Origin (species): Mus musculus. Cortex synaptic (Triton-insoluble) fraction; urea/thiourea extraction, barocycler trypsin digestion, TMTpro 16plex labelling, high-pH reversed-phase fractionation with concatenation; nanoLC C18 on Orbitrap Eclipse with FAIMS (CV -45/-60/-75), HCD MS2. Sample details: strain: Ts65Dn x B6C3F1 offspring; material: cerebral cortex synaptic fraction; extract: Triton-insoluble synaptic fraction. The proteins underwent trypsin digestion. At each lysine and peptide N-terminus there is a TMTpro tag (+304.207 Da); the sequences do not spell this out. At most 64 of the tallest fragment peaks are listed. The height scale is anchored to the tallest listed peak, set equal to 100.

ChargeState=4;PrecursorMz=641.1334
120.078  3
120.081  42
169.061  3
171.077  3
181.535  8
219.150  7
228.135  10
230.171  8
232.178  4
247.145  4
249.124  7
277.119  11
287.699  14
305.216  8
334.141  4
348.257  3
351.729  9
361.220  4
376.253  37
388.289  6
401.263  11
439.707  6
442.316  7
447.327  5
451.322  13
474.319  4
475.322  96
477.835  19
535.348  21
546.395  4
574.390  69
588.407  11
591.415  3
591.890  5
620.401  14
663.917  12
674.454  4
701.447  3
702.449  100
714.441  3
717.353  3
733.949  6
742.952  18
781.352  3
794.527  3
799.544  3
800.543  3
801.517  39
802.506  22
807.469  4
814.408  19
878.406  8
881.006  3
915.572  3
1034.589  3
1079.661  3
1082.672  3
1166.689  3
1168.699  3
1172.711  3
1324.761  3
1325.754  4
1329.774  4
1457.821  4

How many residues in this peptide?
It has 16 residues.

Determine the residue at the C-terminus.
K (lysine).

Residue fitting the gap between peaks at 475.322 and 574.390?
The peaks are 99.068 apart, matching valine (V) with residue mass 99.068.

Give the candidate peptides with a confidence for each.
- AVVQVFEGTSGIDAKK - 0.99

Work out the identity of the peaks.
702.45 -> b4, 475.32 -> b2, 574.39 -> b3, 120.08 -> imm. F, 801.52 -> b5, 376.25 -> b1, 535.35 -> y4(2+), 477.84 -> y3(2+), 742.95 -> y9(2+), 620.40 -> y6(2+), 451.32 -> y1, 663.92 -> y7(2+), 277.12 -> int(FE), 228.14 -> int(VQ), 305.22 -> intact tag, 442.32 -> y2(2+), 219.15 -> int(VF-CO), 249.12 -> int(FE-CO), 733.95 -> y9-H2O(2+), 447.33 -> a2, 591.89 -> y5(2+), 674.45 -> a4, 546.40 -> a3, 334.14 -> int(FEG), 807.47 -> y10(2+), 247.15 -> int(VF), 348.26 -> a1, 714.44 -> y8(2+), 881.01 -> y11(2+)

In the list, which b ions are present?
b1, b2, b3, b4 and b5.

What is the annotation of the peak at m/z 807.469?
It is y10(2+) at m/z 807.469: the last 10 residues (EGTSGIDAKK), charge 2+.